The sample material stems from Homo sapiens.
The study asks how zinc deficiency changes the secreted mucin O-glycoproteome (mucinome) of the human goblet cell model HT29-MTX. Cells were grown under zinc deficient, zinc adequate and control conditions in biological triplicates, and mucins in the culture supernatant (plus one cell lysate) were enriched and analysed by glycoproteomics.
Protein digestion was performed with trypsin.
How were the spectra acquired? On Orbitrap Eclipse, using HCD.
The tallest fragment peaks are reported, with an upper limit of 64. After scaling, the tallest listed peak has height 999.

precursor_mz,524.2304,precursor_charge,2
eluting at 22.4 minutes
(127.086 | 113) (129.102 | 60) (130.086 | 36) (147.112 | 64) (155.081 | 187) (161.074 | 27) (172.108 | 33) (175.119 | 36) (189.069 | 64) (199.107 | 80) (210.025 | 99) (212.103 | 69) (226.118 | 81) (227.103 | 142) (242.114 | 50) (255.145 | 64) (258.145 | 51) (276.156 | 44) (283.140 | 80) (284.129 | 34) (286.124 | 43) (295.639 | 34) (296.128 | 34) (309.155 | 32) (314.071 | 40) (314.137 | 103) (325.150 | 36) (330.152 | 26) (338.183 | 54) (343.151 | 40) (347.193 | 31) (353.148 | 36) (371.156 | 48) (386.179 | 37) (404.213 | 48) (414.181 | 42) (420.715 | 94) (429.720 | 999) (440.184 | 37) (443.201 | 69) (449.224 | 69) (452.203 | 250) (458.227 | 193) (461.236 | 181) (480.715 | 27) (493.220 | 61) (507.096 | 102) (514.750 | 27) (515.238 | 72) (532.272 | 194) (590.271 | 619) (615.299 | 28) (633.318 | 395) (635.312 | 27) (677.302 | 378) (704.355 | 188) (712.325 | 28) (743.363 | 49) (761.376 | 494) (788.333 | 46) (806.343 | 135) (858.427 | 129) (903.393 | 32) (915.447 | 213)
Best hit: SGPESPGSACR - 99%
Modifications: none
Chemical formula: C40H66N14O17S
Monoisotopic mass: 1046.4451 Da
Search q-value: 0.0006
Species: Homo sapiens
Measured neutral mass: 1046.446 Da
Order taken from the database: G7-C10
Peaks accounted for: y1 = 175.119, b3 = 242.114, y6^2 = 295.639, int(PES) = 314.137, y7-H2O^2 = 330.152, b4-H2O = 353.148, b4 = 371.156, y9-H2O^2 = 443.201, y9^2 = 452.203, y10^2 = 480.715, y5 = 493.220, y6 = 590.271, y7 = 677.302, y8-H2O = 788.333, y8 = 806.343, y9 = 903.393